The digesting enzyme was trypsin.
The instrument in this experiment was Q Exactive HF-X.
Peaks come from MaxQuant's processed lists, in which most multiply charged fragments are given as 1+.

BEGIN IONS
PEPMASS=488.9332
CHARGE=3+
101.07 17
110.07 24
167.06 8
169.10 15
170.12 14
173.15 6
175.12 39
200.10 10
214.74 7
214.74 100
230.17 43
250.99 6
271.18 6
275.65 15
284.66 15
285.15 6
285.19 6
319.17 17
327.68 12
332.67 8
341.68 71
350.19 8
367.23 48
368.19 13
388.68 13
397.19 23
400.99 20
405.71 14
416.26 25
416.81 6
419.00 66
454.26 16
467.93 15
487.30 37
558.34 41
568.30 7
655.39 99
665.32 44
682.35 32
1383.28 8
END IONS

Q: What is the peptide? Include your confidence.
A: [TMT6plex]-HSNNQPAAGALR, probability 99%

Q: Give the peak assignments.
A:
175.12	y1
416.26	y4
487.30	y5
558.34	y6
655.39	y7
367.23	b1
454.26	b2
568.30	b3
284.66	b3(2+)
682.35	b4
341.68	b4(2+)
405.71	b5(2+)
271.18	y2-NH3
275.65	b3-H2O(2+)
665.32	b4-NH3
332.67	b4-H2O(2+)
397.19	b5-NH3(2+)
169.10	int(PA)
200.10	int(AAG)
368.19	int(QPAA)
101.07	imm Q
110.07	imm H
230.17	intact tag

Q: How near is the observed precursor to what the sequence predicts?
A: Calculated m/z 488.9338 implies an error of -1.3 ppm.